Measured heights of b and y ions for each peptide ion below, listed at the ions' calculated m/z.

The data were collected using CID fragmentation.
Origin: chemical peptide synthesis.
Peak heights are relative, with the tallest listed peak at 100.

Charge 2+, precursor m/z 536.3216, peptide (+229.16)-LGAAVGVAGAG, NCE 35
204.10 <14%> = y3
275.14 <43%> = y4
431.22 <29%> = y6
471.31 <29%> = b3
530.29 <29%> = y7
641.42 <43%> = b5
797.51 <100%> = b7
868.55 <71%> = b8
925.57 <29%> = b9

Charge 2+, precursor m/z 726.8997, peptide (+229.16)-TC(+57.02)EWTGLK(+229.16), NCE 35
331.22 <23%> = b1
376.28 <60%> = y1
489.36 <15%> = y2
491.25 <19%> = b2
546.38 <70%> = y3
620.29 <96%> = b3
647.43 <78%> = y4
806.37 <49%> = b4
833.51 <100%> = y5
907.42 <45%> = b5
962.55 <25%> = y6
964.44 <36%> = b6
1077.52 <61%> = b7
1122.58 <54%> = y7

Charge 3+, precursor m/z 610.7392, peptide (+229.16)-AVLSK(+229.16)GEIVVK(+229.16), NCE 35
188.64 <1%> = y1^2+
301.21 <15%> = b1
376.28 <26%> = y1
400.28 <14%> = b2
475.34 <30%> = y2
479.33 <23%> = b5^2+
507.84 <15%> = b6^2+
513.36 <14%> = b3
572.36 <100%> = b7^2+
574.41 <32%> = y3
600.39 <7%> = b4
615.91 <2%> = y7^2+
628.90 <55%> = b8^2+
659.43 <32%> = y8^2+
678.44 <37%> = b9^2+
687.50 <31%> = y4
715.97 <45%> = y9^2+
727.97 <37%> = b10^2+
765.51 <47%> = y10^2+
816.54 <6%> = y5
873.56 <17%> = y6
957.65 <1%> = b5
1143.71 <2%> = b7
1256.80 <2%> = b8
1355.87 <2%> = b9
1454.93 <2%> = b10

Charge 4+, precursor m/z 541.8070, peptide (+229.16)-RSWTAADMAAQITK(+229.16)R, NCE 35
175.12 <5%> = y1
193.64 <3%> = b1^2+
237.16 <4%> = b2^2+
266.69 <1%> = y2^2+
315.87 <3%> = y6^3+
317.22 <2%> = y3^2+
330.19 <2%> = b3^2+
373.76 <4%> = y4^2+
380.72 <6%> = b4^2+
386.27 <3%> = b1
416.24 <10%> = b5^2+
421.57 <1%> = y9^3+
437.79 <9%> = y5^2+
445.25 <6%> = y10^3+
451.76 <11%> = b6^2+
468.93 <1%> = y11^3+
473.30 <24%> = b2
502.62 <2%> = y12^3+
508.82 <93%> = y7^2+
532.38 <4%> = y2
574.34 <100%> = y8^2+
610.31 <46%> = b9^2+
631.86 <45%> = y9^2+
633.42 <18%> = y3
645.83 <22%> = b10^2+
659.38 <3%> = b3
664.04 <30%> = b14^3+
667.38 <54%> = y10^2+
702.90 <37%> = y11^2+
709.86 <31%> = b11^2+
746.51 <3%> = y4
753.42 <10%> = y12^2+
760.43 <2%> = b4
766.40 <5%> = b12^2+
816.92 <2%> = b13^2+
831.47 <2%> = b5
846.46 <8%> = y13^2+
874.57 <1%> = y5
889.97 <3%> = y14^2+
902.50 <1%> = b6
945.60 <1%> = y6
1017.53 <3%> = b7
1290.65 <1%> = b10

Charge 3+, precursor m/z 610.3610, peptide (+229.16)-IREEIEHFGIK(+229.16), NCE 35
314.70 <2%> = b3^2+
343.25 <4%> = b1
376.28 <41%> = y1
379.22 <10%> = b4^2+
415.76 <16%> = y5^2+
435.77 <4%> = b5^2+
480.28 <4%> = y6^2+
489.36 <18%> = y2
499.36 <2%> = b2
500.29 <43%> = b6^2+
536.82 <2%> = y7^2+
546.38 <80%> = y3
568.82 <100%> = b7^2+
601.34 <12%> = y8^2+
628.40 <18%> = b3
642.35 <50%> = b8^2+
670.86 <29%> = b9^2+
693.45 <41%> = y4
727.40 <20%> = b10^2+
743.91 <6%> = y10^2+
757.44 <6%> = b4
830.51 <21%> = y5
870.52 <2%> = b5
959.55 <2%> = y6
999.57 <14%> = b6
1072.64 <1%> = y7
1136.63 <2%> = b7

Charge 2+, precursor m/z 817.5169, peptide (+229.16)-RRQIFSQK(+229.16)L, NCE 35
386.27 <9%> = b1
489.36 <9%> = y2
542.37 <11%> = b2
573.34 <5%> = b7^2+
617.42 <7%> = y3
624.88 <13%> = y8^2+
670.43 <5%> = b3
704.45 <20%> = y4
751.97 <100%> = b8^2+
783.52 <5%> = b4
851.52 <13%> = y5
930.58 <5%> = b5
964.60 <15%> = y6
1017.62 <2%> = b6
1092.66 <20%> = y7
1145.67 <5%> = b7
1248.76 <16%> = y8

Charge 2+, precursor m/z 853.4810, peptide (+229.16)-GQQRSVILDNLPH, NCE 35
253.13 <11%> = y2
366.21 <1%> = y3
443.26 <1%> = b6^2+
480.26 <14%> = y4
499.80 <2%> = b7^2+
543.31 <1%> = b3
556.34 <3%> = b8^2+
595.28 <6%> = y5
613.86 <51%> = b9^2+
670.88 <72%> = b10^2+
699.41 <3%> = b4
708.37 <7%> = y6
710.39 <1%> = y12^2+
727.42 <100%> = b11^2+
775.95 <42%> = b12^2+
786.44 <5%> = b5
821.45 <8%> = y7
885.51 <5%> = b6
920.52 <1%> = y8
998.59 <11%> = b7
1007.55 <2%> = y9
1111.68 <14%> = b8
1226.71 <56%> = b9
1291.71 <1%> = y11
1340.75 <9%> = b10
1453.83 <59%> = b11
1550.89 <2%> = b12

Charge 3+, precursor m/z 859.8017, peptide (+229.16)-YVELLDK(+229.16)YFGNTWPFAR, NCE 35
393.23 <12%> = b1
490.28 <11%> = y4
492.30 <7%> = b2
621.34 <11%> = b3
629.80 <1%> = y10^2+
660.40 <9%> = b7^2+
676.36 <7%> = y5
734.43 <10%> = b4
741.93 <8%> = b8^2+
777.40 <6%> = y6
808.43 <100%> = y11^2+
815.47 <14%> = b9^2+
843.98 <8%> = b10^2+
847.51 <5%> = b5
865.95 <3%> = y12^2+
891.45 <2%> = y7
901.00 <4%> = b11^2+
922.49 <6%> = y13^2+
948.47 <11%> = y8
951.52 <15%> = b12^2+
962.54 <35%> = b6
979.03 <4%> = y14^2+
1043.55 <9%> = y15^2+
1044.56 <16%> = b13^2+
1093.09 <14%> = b14^2+
1095.54 <9%> = y9
1166.62 <7%> = b15^2+
1202.14 <6%> = b16^2+
1258.60 <4%> = y10

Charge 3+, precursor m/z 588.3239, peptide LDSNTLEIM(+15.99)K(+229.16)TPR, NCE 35
175.12 <2%> = y1
187.11 <1%> = y3^2+
229.12 <11%> = b2
272.17 <7%> = y2
316.15 <6%> = b3
365.74 <4%> = y4^2+
373.22 <4%> = y3
430.19 <3%> = b4
439.26 <14%> = y5^2+
495.80 <17%> = y6^2+
531.24 <7%> = b5
560.32 <36%> = y7^2+
616.87 <29%> = y8^2+
644.33 <3%> = b6
667.39 <26%> = y9^2+
695.88 <6%> = b10^2+
724.41 <20%> = y10^2+
730.48 <2%> = y4
746.40 <6%> = b11^2+
767.93 <100%> = y11^2+
773.37 <4%> = b7
794.93 <6%> = b12^2+
825.44 <25%> = y12^2+

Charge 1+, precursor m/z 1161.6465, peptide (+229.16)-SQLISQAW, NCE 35
445.26 <56%> = b2
558.34 <95%> = b3
671.43 <100%> = b4
717.39 <2%> = y6
758.46 <42%> = b5
886.52 <49%> = b6
957.56 <47%> = b7

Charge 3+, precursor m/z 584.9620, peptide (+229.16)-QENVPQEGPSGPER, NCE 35
175.12 <5%> = y1
273.14 <12%> = y5^2+
321.66 <12%> = y6^2+
358.23 <5%> = b1
401.21 <5%> = y3
414.70 <19%> = y8^2+
458.24 <7%> = y4
487.27 <8%> = b2
545.27 <10%> = y5
576.79 <58%> = y11^2+
601.31 <10%> = b3
633.81 <2%> = y12^2+
642.32 <31%> = y6
698.33 <3%> = y13^2+
699.34 <27%> = y7
700.38 <100%> = b4
797.44 <32%> = b5
828.38 <19%> = y8
925.49 <5%> = b6
956.44 <3%> = y9
1053.50 <12%> = y10
1054.54 <8%> = b7
1111.56 <3%> = b8

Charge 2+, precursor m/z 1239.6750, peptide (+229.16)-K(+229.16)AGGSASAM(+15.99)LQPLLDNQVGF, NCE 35
564.28 <2%> = y5
587.43 <9%> = b1
658.47 <5%> = b2
674.89 <4%> = b10^2+
715.49 <3%> = b3
738.92 <33%> = b11^2+
772.51 <3%> = b4
787.44 <2%> = b12^2+
792.39 <5%> = y7
843.98 <16%> = b13^2+
859.54 <6%> = b5
900.53 <7%> = b14^2+
930.58 <10%> = b6
958.04 <26%> = b15^2+
1002.53 <46%> = y9
1015.06 <7%> = b16^2+
1017.61 <10%> = b7
1079.09 <26%> = b17^2+
1088.65 <22%> = b8
1128.62 <21%> = b18^2+
1130.58 <5%> = y10
1157.14 <7%> = b19^2+
1348.77 <20%> = b10
1390.70 <1%> = y12
1461.74 <1%> = y13
1476.82 <100%> = b11
1686.96 <11%> = b13
1800.05 <6%> = b14
1915.07 <5%> = b15

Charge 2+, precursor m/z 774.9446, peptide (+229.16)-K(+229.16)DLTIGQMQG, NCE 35
335.14 <6%> = y3
463.20 <2%> = y4
515.34 <16%> = b5^2+
520.22 <3%> = y5
543.85 <12%> = b6^2+
587.43 <18%> = b1
607.88 <96%> = b7^2+
633.30 <5%> = y6
673.40 <76%> = b8^2+
702.46 <30%> = b2
734.35 <8%> = y7
737.43 <100%> = b9^2+
815.54 <7%> = b3
847.43 <5%> = y8
916.59 <12%> = b4
962.46 <2%> = y9
1029.67 <17%> = b5
1086.69 <9%> = b6
1214.75 <13%> = b7
1345.79 <7%> = b8